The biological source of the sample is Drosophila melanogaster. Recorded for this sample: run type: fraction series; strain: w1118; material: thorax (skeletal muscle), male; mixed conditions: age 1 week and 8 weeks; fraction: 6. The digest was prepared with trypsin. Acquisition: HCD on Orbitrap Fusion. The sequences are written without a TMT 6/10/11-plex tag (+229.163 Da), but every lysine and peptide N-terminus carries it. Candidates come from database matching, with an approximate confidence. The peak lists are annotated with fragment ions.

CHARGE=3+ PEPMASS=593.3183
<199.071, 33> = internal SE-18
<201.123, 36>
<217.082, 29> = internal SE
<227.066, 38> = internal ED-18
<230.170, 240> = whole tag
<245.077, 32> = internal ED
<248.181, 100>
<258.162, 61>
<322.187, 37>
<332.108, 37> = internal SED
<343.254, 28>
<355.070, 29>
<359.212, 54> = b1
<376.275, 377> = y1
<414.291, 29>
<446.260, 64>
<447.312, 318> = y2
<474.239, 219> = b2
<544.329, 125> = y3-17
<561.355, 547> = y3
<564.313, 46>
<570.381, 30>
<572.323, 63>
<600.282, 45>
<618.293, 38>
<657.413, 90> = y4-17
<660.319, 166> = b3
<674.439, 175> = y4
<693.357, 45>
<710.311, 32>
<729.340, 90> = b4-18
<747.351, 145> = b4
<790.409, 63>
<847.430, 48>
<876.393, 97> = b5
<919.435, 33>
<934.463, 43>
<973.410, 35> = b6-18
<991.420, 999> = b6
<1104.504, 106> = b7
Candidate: EDWSEDILNAK
Assignment confidence: very high
Mods: only the fixed ones
Formula: C73[13C]8H126N16[15N]2O26
Monoisotopic mass: 1776.9300 Da
Precursor mass error: +1.7 ppm
Source protein: S-methyl-5'-thioadenosine phosphorylase (Mtap, Q9V813)
Taxon: Drosophila melanogaster
Neutral mass: 1776.933 Da
Residues whose order the peaks leave open: none